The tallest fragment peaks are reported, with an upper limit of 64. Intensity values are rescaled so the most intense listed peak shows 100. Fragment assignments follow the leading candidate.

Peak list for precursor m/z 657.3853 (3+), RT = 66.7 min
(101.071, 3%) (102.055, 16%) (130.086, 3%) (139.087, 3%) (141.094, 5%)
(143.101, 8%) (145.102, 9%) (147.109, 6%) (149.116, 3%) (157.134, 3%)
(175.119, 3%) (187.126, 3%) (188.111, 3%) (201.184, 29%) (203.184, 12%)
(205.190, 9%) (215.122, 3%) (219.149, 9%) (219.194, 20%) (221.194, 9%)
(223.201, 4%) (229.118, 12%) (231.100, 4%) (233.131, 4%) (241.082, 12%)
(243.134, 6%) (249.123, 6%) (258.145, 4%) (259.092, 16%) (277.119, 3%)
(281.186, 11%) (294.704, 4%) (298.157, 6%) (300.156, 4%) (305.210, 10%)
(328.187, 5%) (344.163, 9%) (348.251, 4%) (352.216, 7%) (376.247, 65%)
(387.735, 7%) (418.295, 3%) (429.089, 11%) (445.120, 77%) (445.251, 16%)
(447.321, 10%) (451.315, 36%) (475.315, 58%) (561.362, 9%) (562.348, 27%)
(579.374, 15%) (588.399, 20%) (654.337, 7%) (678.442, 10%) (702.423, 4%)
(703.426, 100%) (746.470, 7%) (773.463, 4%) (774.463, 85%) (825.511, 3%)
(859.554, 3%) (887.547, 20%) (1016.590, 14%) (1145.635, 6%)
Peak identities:
- 451.315: y1 +K[iTRAQ8plex]
- 579.374: y2 +Q
- 678.442: y3 +V
- 825.511: y4 +F
- 376.247: b1 +[iTRAQ8plex]-A
- 475.315: b2 +V
- 588.399: b3 +L
- 703.426: b4 +D
- 774.463: b5 +A
- 887.547: b6 +I
- 1016.590: b7 +E
- 1145.635: b8 +E
- 561.362: y2-H2O
- 562.348: y2-NH3
- 348.251: a1
- 447.321: a2
- 746.470: a5
- 859.554: a6
- 229.118: int LD
- 231.100: int EE-CO
- 241.082: int EE-H2O
- 243.134: int IE
- 249.123: int EF-CO
- 259.092: int EE
- 277.119: int EF
- 300.156: int LDA
- 328.187: int VLD
- 101.071: imm Q
- 102.055: imm E
- 305.210: intact tag
First choice: [iTRAQ8plex]-AVLDAIEEFVQK[iTRAQ8plex]
Estimated confidence: 99%
PTMs: an iTRAQ 8-plex tag on the N-terminus and an iTRAQ 8-plex tag on K12 | Calculated mass: 1969.1346 Da | Intensity explained: 65% | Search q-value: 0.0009 | Observed mass: 1969.134 Da | Residues the ladder does not order: none

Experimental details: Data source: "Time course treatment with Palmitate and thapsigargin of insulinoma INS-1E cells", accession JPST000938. Taxon: Rattus rattus. Recorded for this sample: material: INS-1E insulinoma cells; strain: INS-1E. Peptides were produced with trypsin as the protease. Fragmentation: HCD; instrument: LTQ Orbitrap Velos.